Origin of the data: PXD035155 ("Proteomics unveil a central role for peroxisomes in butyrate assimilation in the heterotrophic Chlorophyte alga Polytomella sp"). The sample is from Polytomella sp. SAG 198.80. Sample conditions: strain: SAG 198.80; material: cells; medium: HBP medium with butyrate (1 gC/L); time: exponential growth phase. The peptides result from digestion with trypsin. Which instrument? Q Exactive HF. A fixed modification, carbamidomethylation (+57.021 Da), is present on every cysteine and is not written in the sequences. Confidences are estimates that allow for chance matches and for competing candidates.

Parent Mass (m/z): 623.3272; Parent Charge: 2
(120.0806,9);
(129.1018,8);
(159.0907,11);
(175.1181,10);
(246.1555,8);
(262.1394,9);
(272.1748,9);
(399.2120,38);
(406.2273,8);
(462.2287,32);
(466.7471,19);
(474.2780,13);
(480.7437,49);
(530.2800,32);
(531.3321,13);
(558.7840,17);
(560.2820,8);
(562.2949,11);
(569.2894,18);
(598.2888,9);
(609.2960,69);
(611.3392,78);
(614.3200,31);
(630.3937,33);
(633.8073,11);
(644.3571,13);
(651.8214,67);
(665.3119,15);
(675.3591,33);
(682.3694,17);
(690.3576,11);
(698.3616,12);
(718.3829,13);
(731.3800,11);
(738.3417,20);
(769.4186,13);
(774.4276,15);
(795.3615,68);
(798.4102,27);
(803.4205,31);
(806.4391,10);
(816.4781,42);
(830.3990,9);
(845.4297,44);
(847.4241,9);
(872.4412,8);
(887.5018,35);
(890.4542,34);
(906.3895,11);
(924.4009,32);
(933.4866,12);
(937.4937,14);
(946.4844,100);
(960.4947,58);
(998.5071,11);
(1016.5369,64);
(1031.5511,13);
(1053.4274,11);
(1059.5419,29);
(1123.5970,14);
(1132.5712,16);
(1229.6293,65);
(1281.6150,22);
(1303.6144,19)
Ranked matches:
  IWTYLYSTAK | 99%
Formula: C61H88N12O16 | Intensity explained: 16% | Bond coverage: 6 of 9 | Order not fixed by the main ion series: S7-K10
Peak assignments:
129.1018	y1-H2O+
159.0907	imm W
272.1748	a2+
406.2273	y4+
569.2894	y5+
614.3200	precursor-H2O++
682.3694	y6+
845.4297	y7+
946.4844	y8+
1132.5712	y9+